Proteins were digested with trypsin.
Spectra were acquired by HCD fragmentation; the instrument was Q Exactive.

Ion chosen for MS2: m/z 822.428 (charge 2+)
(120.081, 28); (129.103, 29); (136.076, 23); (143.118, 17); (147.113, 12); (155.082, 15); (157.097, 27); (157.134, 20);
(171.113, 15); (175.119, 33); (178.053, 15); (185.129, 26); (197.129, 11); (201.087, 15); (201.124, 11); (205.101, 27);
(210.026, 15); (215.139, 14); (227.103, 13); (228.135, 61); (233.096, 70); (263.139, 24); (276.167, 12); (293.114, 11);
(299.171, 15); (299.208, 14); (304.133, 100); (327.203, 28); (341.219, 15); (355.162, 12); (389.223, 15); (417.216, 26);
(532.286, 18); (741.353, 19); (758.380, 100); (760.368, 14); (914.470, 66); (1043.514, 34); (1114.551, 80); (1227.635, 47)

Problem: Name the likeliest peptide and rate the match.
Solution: TMAIIAEGVPEQQTR - secure

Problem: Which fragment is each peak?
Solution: 758.380 = y6; 304.133 = b3; 1114.551 = y10; 233.096 = b2; 914.470 = y8; 1227.635 = y11; 1043.514 = y9; 175.119 = y1; 129.103 = int(GV-CO); 157.097 = int(GV); 205.101 = a2; 417.216 = b4; 185.129 = int(AI); 157.134 = int(AI-CO); 741.353 = y6-NH3; 532.286 = y4; 389.223 = a4; 201.087 = int(AE); 227.103 = int(PE); 276.167 = y2; 355.162 = int(PEQ); 197.129 = int(VP)